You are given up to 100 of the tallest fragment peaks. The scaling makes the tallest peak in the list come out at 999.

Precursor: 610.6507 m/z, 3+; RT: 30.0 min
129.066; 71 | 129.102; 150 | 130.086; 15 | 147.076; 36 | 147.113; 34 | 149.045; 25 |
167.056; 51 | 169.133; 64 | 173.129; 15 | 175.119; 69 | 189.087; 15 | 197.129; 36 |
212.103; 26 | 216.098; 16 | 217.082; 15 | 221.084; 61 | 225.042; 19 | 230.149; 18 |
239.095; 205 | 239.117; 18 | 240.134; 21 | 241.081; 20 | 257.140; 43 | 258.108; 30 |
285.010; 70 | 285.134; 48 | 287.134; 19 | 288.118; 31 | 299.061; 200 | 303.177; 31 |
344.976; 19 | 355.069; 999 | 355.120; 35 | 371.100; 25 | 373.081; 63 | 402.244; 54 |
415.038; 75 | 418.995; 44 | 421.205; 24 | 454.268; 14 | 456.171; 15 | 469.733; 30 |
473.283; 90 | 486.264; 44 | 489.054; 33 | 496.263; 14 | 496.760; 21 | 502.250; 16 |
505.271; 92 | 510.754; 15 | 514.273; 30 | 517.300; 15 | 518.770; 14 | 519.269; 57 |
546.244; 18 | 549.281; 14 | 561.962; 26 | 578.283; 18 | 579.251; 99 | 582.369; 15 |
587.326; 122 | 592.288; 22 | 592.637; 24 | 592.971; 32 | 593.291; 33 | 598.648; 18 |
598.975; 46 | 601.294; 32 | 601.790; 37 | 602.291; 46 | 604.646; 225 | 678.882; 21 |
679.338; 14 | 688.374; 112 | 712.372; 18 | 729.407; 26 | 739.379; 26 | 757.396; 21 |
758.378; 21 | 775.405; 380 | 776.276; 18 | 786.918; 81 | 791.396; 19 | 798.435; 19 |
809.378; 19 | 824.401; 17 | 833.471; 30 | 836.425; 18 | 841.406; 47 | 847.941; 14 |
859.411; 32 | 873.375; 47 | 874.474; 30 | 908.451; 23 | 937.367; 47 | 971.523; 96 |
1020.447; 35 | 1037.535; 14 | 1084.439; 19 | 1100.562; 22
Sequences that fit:
1) EQDTKKEPVSTNAVQR (confidence 0.99)
Modified residues: none
Mass error: +1.3 ppm
Share of listed intensity explained: 33%
Bond coverage: 13 of 15
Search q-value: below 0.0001
From protein: Pseudouridylate synthase RPUSD4, mitochondrial (RPUSD4, Q96CM3)
Position in protein: 56-71
Organism: Homo sapiens
Neutral mass: 1828.930 Da
Order not fixed by the main ion series: E1-Q2
Peak assignments: y7+ = 775.405, prec-H2O+++ = 604.646, y5+ = 587.326, y6+ = 688.374, y9+ = 971.523, y4+ = 473.283, y14++ = 786.918, y1+ = 175.119, b9-H2O++ = 519.269, y3+ = 402.244, b7-H2O+ = 841.406, y9++ = 486.264, b3-H2O+ = 355.120, b7+ = 859.411, y2+ = 303.177, y8+ = 874.474, b2+ = 258.108, b8-H2O++ = 469.733, y13++ = 729.407, b7-H2O++ = 421.205, y10+ = 1100.562, y12++ = 678.882, y7-H2O+ = 757.396, y7-NH3+ = 758.378, b2-NH3+ = 241.081, int(TNA) = 287.134, b4-H2O+ = 456.171, b9-H2O+ = 1037.535, b12++ = 679.338, int(KEPV) = 454.268

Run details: Organisms in this study: Homo sapiens and Mus musculus. The protease used was trypsin. MS/MS acquired on Q Exactive.